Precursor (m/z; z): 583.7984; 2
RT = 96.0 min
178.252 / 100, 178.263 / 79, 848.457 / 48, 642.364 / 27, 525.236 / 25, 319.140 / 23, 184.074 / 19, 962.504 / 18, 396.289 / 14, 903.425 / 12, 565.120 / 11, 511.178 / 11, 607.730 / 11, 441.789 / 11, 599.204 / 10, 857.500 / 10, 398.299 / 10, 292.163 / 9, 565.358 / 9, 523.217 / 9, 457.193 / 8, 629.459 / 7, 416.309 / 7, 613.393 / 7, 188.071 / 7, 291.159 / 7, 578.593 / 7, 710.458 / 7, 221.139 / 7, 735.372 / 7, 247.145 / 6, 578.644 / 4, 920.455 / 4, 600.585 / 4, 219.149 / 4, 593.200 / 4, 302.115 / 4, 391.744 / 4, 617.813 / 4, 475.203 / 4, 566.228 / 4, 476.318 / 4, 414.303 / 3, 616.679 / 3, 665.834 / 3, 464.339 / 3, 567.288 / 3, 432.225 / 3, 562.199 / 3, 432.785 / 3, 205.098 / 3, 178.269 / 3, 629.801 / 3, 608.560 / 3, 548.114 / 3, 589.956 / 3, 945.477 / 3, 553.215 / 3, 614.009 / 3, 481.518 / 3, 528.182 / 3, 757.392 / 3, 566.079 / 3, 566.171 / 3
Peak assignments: 205.098 -> y1, 319.140 -> y2, 432.225 -> y3, 642.364 -> y5, 757.392 -> y6, 920.455 -> y7, 247.145 -> b2, 525.236 -> b4, 735.372 -> b6, 848.457 -> b7, 962.504 -> b8, 302.115 -> y2-NH3, 903.425 -> y7-NH3, 945.477 -> b8-NH3, 219.149 -> a2
Peptide matches:
1) FVYDPLLNW, near certain
Mods: none
Elemental formula: C59H79N11O14
Monoisotopic mass: 1165.5808 Da
Precursor mass error: +1.2 ppm
Matched intensity: 29%
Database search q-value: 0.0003
Source protein: Serine/threonine-protein kinase mTOR (MTOR, P42345)
Position in protein: 2421-2429
Taxon: Homo sapiens
Stretches of unproven order: F1-V2, P5-L6

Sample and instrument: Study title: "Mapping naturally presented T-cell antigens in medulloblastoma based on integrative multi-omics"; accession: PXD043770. The sample was sourced from Homo sapiens. Sample conditions: material: brain tumor tissue; clinical group: medulloblastoma; extract: HLA class I immunoprecipitation (W6/32). No protease digestion was performed before the peptides were measured. Precursors were fragmented using CID; instrument: Orbitrap Fusion Lumos.